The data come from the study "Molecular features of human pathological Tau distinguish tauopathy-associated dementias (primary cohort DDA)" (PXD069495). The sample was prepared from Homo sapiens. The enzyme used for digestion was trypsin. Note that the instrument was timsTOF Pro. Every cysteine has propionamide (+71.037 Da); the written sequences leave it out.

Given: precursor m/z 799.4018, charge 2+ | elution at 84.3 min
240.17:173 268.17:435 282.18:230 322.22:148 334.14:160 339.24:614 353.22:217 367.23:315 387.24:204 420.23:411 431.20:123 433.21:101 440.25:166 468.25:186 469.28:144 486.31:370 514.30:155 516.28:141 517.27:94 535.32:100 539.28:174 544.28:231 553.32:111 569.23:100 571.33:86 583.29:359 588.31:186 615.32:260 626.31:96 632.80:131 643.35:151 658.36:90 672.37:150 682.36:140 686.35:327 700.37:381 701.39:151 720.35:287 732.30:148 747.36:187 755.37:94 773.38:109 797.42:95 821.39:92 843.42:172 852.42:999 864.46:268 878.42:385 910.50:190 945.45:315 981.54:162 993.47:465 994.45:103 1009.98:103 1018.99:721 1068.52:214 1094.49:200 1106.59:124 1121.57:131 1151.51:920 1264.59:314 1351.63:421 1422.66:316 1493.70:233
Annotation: y4 517.27, y5 588.31, y6 701.39, y7 864.46, y9 1106.59
Plausible peptides:
  FSEGALEYLANLDR [90%]
Intensity explained: 5%; Protein: Maestro heat-like repeat-containing protein family member 1 (MROH1, Q8NDA8); Location: 192-205; Species: Homo sapiens